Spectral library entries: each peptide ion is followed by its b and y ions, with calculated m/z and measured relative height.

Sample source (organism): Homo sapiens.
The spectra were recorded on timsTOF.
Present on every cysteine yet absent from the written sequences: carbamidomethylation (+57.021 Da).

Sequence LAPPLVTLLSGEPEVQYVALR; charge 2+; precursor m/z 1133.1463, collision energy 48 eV
282.18   43% <b3>
288.20   36% <y2>
359.24   37% <y3>
379.23   36% <b4>
458.31   19% <y4>
492.32   25% <b5>
591.39   100% <b6>
621.37   16% <y5>
692.43   36% <b7>
749.43   31% <y6>
805.52   24% <b8>
848.50   55% <y7>
918.60   73% <b9>
977.54   13% <y8>
1005.63   17% <b10>
1062.66   16% <b11>
1074.59   46% <y9>
1191.70   44% <b12>
1203.64   18% <y10>
1260.66   64% <y11>
1347.69   34% <y12>
1417.79   16% <b14>
1460.77   17% <y13>
1516.86   19% <b15>
1573.86   20% <y14>
1674.91   32% <y15>

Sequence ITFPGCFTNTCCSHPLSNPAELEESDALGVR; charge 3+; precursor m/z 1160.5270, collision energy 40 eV
331.21   98% <y3>
362.21   48% <b3>
823.38   30% <b7>
846.43   62% <y8>
990.92   100% <b17++>
1038.47   45% <b9>
1047.95   58% <b18++>
1139.52   59% <b10>
1253.05   54% <b22++>
1288.64   62% <y12>
1329.10   77% <y24++>
1482.65   56% <y26++>
1483.13   53% <b26++>
1559.69   22% <y28++>

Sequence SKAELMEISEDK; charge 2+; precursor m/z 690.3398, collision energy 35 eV
216.13   54% <b2>
262.14   19% <y2>
287.17   69% <b3>
391.18   22% <y3>
416.21   57% <b4>
478.21   89% <y4>
529.30   54% <b5>
591.30   25% <y5>
660.34   61% <b6>
720.34   77% <y6>
789.38   35% <b7>
851.38   100% <y7>
902.47   17% <b8>
964.47   38% <y8>
989.50   16% <b9>
1093.51   37% <y9>
1118.54   30% <b10>
1164.55   59% <y10>
1233.57   24% <b11>

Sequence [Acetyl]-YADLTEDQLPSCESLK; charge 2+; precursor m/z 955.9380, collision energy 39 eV
277.12   38% <b2>
347.23   29% <y3>
392.15   58% <b3>
476.27   31% <y4>
505.23   37% <b4>
606.28   28% <b5>
636.30   20% <y5>
723.33   24% <y6>
735.32   47% <b6>
820.39   100% <y7>
850.35   32% <b7>
933.47   70% <y8>
978.41   29% <b8>
1061.53   25% <y9>
1091.49   19% <b9>
1176.56   18% <y10>
1188.54   25% <b10>
1275.57   10% <b11>
1305.60   12% <y11>
1406.65   38% <y12>
1519.73   15% <y13>
1634.76   22% <y14>

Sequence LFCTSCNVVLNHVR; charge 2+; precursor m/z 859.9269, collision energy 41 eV
411.25   45% <y3>
421.19   100% <b3>
522.24   58% <b4>
525.29   81% <y4>
609.27   34% <b5>
638.37   71% <y5>
737.44   80% <y6>
836.51   15% <y7>
950.55   33% <y8>
982.41   40% <b8>
1081.48   26% <b9>
1110.58   55% <y9>
1197.62   79% <y10>
1298.66   28% <y11>
1308.61   16% <b11>
1445.67   18% <b12>
1458.69   26% <y12>